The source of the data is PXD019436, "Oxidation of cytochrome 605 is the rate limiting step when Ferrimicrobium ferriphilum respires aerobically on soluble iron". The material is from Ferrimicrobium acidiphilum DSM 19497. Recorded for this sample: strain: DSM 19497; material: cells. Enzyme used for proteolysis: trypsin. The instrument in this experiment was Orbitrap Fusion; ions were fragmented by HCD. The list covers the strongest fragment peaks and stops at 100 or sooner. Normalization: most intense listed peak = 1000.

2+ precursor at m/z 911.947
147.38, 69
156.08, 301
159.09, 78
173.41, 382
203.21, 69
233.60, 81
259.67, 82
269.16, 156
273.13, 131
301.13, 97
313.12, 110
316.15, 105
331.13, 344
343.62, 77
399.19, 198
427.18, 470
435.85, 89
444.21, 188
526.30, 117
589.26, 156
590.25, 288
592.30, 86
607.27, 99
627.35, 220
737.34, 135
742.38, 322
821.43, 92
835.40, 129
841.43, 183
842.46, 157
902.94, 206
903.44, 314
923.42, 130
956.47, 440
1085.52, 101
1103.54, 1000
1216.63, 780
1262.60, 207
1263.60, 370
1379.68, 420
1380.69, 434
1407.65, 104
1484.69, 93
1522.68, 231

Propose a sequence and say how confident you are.
QSDLYLFDVDTGSLLH
Chance of being right: 0.99

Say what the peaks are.
156.08,y1
269.16,y2
313.12,b3-H2O
316.15,internal-SDL
331.13,b3
427.18,b4-NH3
444.21,b4
526.30,y5
589.26,b5-H2O
590.25,b5-NH3
607.27,b5
627.35,y6
742.38,y7
902.94,parent-H2O 2+
903.44,parent-NH3 2+
956.47,y9
1085.52,y10-H2O
1103.54,y10
1216.63,y11
1379.68,y12
1380.69,y12 isotope

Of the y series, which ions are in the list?
y1, y2, y5, y6, y7, y9, y10, y11 and y12.

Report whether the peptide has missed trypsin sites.
Missed cleavages: none.

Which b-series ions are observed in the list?
b3, b4 and b5.

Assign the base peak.
For m/z 1103.54, the assignment is y10: the last 10 residues (FDVDTGSLLH), charge 1+.